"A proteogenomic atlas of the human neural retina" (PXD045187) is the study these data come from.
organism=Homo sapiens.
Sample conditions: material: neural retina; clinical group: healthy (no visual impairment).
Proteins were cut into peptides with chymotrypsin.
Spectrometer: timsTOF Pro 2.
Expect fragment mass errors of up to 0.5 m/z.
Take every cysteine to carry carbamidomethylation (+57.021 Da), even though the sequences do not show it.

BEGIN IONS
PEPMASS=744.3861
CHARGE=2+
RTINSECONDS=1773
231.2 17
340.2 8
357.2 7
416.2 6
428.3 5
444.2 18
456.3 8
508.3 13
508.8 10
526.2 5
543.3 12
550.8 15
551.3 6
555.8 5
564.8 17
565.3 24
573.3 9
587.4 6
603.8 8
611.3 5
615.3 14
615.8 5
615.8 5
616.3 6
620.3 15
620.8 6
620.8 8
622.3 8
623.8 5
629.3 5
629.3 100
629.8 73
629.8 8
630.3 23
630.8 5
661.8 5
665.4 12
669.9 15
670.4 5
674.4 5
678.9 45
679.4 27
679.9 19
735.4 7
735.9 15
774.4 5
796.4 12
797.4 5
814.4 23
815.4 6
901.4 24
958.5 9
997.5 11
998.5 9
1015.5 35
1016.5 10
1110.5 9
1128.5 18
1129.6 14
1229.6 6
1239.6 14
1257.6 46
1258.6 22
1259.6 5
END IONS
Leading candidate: ELSDNRVSGGLEVL (confidence 0.99)
Monoisotopic mass: 1486.7627 Da
Explained intensity: 51%
Cleavages seen: 7 of 13
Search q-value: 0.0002
Protein: Acidic leucine-rich nuclear phosphoprotein 32 family member A (ANP32A, P39687)
Precursor neutral mass: 1486.758 Da
Order not shown by the fragments: E1-V7
Annotation: 231.2 y2 | 456.3 y4-NH3 or y9-H2O^2+ | 508.3 b10^2+ | 564.8 b11^2+ | 587.4 y6 | 629.3 b12^2+ | 674.4 y7 | 678.9 b13^2+ | 735.4 p-H2O^2+ | 796.4 b7-H2O | 814.4 b7 | 815.4 b7 isotope | 901.4 b8 | 958.5 b9 | 997.5 b10-H2O | 1015.5 b10 | 1016.5 b10 isotope | 1110.5 b11-H2O | 1128.5 b11 | 1129.6 b11 isotope | 1229.6 a12 | 1239.6 b12-H2O | 1257.6 b12 | 1258.6 b12 isotope